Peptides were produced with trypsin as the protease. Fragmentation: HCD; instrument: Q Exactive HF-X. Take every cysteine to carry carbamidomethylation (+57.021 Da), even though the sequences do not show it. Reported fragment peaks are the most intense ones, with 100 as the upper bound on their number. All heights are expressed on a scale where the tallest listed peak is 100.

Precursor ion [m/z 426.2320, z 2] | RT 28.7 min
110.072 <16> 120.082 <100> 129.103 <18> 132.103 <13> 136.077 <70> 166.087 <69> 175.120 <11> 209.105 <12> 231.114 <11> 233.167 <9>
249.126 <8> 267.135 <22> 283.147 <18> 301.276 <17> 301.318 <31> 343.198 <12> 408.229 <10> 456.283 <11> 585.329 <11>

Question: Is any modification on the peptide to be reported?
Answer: No reportable modification.

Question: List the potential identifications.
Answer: KDVLETF
Est. probability: 98%

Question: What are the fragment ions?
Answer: imm(F) at 120.082, y(1) at 166.087, y(2)-H2O at 249.126, y(2) at 267.135, b(3) at 343.198, b(4) at 456.283, b(5) at 585.329